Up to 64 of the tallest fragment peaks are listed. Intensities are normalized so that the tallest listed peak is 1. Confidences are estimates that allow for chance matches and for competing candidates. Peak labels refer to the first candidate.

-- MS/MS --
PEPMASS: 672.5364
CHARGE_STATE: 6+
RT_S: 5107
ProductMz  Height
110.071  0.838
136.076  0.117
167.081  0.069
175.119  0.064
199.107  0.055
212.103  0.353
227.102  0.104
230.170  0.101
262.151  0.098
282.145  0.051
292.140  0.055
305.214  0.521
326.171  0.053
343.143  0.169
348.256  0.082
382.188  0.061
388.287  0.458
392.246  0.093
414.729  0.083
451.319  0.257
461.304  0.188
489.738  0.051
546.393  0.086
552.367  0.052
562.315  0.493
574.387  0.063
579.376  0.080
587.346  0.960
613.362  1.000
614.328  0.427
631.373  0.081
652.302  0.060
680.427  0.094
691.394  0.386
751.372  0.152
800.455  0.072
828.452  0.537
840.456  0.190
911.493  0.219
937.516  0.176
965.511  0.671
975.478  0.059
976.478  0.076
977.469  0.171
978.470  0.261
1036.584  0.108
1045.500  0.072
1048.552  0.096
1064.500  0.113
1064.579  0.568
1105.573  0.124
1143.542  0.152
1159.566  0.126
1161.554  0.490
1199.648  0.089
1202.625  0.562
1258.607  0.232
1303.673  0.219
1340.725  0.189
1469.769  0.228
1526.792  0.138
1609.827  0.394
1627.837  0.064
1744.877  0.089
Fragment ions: 451.319 y(1) +K(tmtpro); 579.376 y(2) +Q; 680.427 y(3) +T; 840.456 y(4) +C(cam); 911.493 y(5) +A; 1048.552 y(6) +H; 1105.573 y(7) +G; 1202.625 y(8) +P; 1303.673 y(9) +T; 1744.877 y(13); 691.394 b(4); 828.452 b(5) +H; 414.729 b(5)^2; 965.511 b(6) +H; 1064.579 b(7) +V; 614.328 b(8)^2 +Y; 1340.725 b(9) +L; 1469.769 b(10) +E; 1526.792 b(11) +G; 1627.837 b(12) +T; 1609.827 b(12)-H2O; 348.256 a(1); 800.455 a(5); 937.516 a(6); 1036.584 a(7); 199.107 TP internal; 212.103 PN internal; 292.140 PGH internal; 343.143 PNM internal; 546.393 LK(tmtpro) internal; 110.071 imm(H); 136.076 imm(Y); 305.214 whole tag
Likeliest peptide: (tmtpro)-ALSDHHVYLEGTLLK(tmtpro)PNMVTPGHAC(cam)TQK(tmtpro)
Certainty: 99%
Formula: C160[13C]21H292N42[15N]6O50S2 | Calculated monoisotopic mass: 4029.1750 Da | Mass error: -0.1 ppm | Cleavages seen: 19 of 27 | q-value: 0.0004 | Precursor neutral mass: 4029.175 Da | Stretches of unproven order: A1-D4, L13-K15, P16-V19

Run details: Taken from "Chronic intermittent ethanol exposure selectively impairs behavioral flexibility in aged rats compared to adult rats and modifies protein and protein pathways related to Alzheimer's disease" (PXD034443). Taxonomy: Rattus norvegicus. Digestion: trypsin. The spectra were recorded on Q Exactive HF.